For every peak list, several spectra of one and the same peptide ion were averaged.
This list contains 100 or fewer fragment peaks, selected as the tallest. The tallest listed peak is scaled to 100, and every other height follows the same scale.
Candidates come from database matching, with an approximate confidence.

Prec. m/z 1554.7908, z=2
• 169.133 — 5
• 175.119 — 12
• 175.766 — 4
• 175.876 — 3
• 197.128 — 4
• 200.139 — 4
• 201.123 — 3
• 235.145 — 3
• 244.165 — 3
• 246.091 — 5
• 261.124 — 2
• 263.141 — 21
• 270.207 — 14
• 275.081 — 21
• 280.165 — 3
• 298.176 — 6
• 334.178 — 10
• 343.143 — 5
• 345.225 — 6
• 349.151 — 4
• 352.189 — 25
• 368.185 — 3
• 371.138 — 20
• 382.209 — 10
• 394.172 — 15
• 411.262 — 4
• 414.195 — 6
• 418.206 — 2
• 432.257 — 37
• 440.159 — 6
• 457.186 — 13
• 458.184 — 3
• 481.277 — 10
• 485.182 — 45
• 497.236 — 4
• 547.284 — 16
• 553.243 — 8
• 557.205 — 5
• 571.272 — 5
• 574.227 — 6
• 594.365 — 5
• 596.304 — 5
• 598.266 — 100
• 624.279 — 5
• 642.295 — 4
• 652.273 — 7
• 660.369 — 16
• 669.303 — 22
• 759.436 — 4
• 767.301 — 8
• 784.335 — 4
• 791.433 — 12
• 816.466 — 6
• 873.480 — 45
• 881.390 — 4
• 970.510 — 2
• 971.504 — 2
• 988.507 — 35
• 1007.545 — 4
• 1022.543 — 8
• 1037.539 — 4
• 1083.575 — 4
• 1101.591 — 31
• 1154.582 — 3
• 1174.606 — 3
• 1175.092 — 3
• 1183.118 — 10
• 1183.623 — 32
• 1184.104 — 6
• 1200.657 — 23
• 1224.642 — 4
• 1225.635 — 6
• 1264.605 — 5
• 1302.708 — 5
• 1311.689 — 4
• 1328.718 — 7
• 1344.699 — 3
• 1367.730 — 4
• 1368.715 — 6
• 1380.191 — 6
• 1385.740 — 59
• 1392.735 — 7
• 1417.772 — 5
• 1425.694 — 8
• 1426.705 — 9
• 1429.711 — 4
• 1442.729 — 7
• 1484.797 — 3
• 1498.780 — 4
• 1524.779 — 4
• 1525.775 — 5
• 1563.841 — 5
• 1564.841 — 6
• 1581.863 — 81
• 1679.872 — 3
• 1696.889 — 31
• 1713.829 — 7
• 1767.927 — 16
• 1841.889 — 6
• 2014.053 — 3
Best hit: GIADDVRQVC(+57.02)NLADPVGQVIDGGVLDSGLR
Probability correct: 99%
Mods: carbamidomethylation on C10; Chemical formula: C130H218N40O46S; Species: Escherichia coli; Order not shown by the fragments: G1-V6, R7-L12, G28-L29
Annotation: int. PV-CO = 169.133, y1 = 175.119, int. PV = 197.128, int. C(+57.02)N = 275.081, y3 = 345.225, int. PVGQ = 382.209, int. NLAD = 414.195, y4 = 432.257, int. PVGQV = 481.277, y5 = 547.284, b6 = 571.272, int. PVGQVI = 594.365, y6 = 660.369, y7 = 759.436, y16(2+) = 791.433, y8 = 816.466, y9 = 873.480, y10 = 988.507, y11-H2O = 1083.575, y11 = 1101.591, y12-NH3 = 1183.623, y12 = 1200.657, y13-NH3 = 1311.689, y13 = 1328.718, y14-H2O = 1367.730, y14-NH3 = 1368.715, y14 = 1385.740, y15 = 1484.797, y16-H2O = 1563.841, y16-NH3 = 1564.841, y16 = 1581.863, y17-NH3 = 1679.872, y17 = 1696.889, y18 = 1767.927

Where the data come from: Species sampled: Escherichia coli. The method of fragmentation was HCD.